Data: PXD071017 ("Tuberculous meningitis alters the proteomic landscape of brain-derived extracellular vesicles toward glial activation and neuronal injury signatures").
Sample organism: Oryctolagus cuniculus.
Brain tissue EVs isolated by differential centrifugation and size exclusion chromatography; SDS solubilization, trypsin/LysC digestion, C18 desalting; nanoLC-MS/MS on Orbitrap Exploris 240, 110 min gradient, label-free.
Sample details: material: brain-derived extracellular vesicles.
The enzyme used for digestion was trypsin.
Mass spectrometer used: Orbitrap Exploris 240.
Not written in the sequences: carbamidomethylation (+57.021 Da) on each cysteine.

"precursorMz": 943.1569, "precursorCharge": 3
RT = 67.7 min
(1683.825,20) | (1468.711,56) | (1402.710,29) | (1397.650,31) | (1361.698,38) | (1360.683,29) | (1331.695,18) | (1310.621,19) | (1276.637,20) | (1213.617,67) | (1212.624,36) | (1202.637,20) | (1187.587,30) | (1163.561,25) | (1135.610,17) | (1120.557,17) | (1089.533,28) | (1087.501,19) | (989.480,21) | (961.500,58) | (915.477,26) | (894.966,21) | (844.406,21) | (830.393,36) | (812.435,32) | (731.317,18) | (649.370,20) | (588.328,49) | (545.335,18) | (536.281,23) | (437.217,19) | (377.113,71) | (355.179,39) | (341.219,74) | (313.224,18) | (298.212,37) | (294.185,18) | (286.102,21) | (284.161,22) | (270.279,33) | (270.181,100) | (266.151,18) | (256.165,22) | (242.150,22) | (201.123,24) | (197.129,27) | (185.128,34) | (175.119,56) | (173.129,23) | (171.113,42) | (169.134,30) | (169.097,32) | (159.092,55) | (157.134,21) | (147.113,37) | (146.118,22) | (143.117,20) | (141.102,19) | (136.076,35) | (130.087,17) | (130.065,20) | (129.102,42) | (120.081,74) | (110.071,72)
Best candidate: GLVAIPVSIFFSQPQQQHFDHYIR
Assignment confidence: highly likely, 90%
Competing matches: nothing close
Modifications: none; Chemical formula: C133H195N35O34; Calculated mass: 2826.4606 Da; Error: -4.1 ppm; Backbone bonds with an ion: 10 of 23; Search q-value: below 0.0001; Species: Oryctolagus cuniculus; Measured neutral mass: 2826.449 Da; Residues the ladder does not order: G1-L2, P6-V7, S8-I9, S12-Q13, P14-D20, H21-I23
Fragment assignments: imm. H at 110.071, imm. F at 120.081, imm. Y at 136.076, a2 at 143.117, b2 at 171.113, y1 at 175.119, int. PVS-H2O at 266.151, b3 at 270.181, int. PVS at 284.161, a4 at 313.224, b4 at 341.219, y4 at 588.328, y15++ at 989.480, y17++ at 1089.533, y19++ at 1187.587, y11 at 1468.711, y13 at 1683.825